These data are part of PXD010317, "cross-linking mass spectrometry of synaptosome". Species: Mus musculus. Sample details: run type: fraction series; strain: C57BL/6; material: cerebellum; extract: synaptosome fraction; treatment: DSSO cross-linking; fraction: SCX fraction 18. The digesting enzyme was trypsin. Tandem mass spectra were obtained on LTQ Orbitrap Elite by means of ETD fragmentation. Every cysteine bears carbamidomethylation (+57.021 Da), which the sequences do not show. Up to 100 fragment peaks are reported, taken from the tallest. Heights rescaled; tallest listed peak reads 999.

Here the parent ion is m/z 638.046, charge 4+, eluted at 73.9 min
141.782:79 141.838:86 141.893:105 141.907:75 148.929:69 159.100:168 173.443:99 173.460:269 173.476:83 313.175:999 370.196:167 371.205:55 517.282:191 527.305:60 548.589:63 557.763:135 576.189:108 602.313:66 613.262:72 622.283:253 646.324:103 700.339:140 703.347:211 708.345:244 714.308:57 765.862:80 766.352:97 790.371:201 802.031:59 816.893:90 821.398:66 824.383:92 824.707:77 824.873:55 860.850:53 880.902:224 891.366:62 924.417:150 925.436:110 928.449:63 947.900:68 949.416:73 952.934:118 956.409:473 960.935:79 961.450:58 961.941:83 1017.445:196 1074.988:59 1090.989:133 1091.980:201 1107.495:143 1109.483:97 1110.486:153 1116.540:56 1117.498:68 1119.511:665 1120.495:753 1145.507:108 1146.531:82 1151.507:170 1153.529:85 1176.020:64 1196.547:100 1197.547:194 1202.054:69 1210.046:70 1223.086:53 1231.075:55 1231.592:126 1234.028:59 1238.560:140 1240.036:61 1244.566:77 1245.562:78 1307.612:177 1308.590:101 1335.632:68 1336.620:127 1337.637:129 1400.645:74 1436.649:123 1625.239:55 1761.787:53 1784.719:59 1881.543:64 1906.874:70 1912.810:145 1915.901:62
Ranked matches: {"MIASPEGSETMREEDACLRGGPR": 0.99}
Chemical formula: C101H169N33O38S3
Matched intensity: 47%
Bonds covered: 13 of 22
Protein: Erythrocyte membrane protein band 4.1 like 1 (Epb41l1, E9PV14)
Position in protein: 632-654
Organism: Mus musculus
Neutral mass: 2548.155 Da
Peak identities:
* 159.100 = z1
* 313.175 = z3
* 370.196 = z4
* 371.205 = z4+H
* 517.282 = c5
* 527.305 = z5+H
* 557.763 = z10++
* 622.283 = z11++
* 646.324 = c6
* 700.339 = z12++
* 703.347 = c7
* 765.862 = z13++
* 790.371 = c8
* 880.902 = z15++
* 924.417 = z16++
* 952.934 = z17++
* 956.409 = c17++
* 1017.445 = z18++
* 1090.989 = c19++
* 1109.483 = z20++
* 1119.511 = c20++
* 1151.507 = c11
* 1196.547 = c22++
* 1244.566 = z11+H
* 1245.562 = z11+H isotope
* 1307.612 = c12
* 1436.649 = c13